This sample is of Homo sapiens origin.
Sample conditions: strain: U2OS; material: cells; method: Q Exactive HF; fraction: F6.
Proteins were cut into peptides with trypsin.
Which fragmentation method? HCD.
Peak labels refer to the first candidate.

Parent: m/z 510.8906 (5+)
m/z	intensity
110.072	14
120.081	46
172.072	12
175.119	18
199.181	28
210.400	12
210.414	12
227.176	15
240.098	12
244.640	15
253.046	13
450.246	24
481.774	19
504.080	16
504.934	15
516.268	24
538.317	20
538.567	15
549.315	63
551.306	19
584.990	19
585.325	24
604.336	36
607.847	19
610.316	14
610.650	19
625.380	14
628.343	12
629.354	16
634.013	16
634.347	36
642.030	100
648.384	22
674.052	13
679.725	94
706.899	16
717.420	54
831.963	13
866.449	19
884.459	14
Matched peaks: [(175.12, "y(1) +R"), (551.31, "y(9)++"), (607.85, "y(10)++ +L"), (706.90, "y(12)++ +PT"), (604.34, "y(15)+++ +NRQ"), (642.03, "y(16)+++ +L"), (679.73, "y(17)+++ +L"), (717.42, "y(18)+++ +L"), (172.07, "b(2) +NG"), (450.25, "internal IQAH"), (110.07, "imm H")]
Sequence: NGDILLLNRQPTLHRPSIQAHR picked at isotope +1
Certainty: high, 90%
Next best: none
Modifications: none
Formula: C110H185N39O31
Theoretical neutral mass: 2548.4099 Da
Matched intensity: 41%
Bonds covered: 9 of 21
From protein: DNA-directed RNA polymerase I subunit RPA1 (POLR1A, O95602)
Species: Homo sapiens
Measured neutral mass: 2549.417 Da (M+1 peak)
Order not fixed by the main ion series: N1-G2, D3-I4, N8-Q10, P11-T12, H14-H21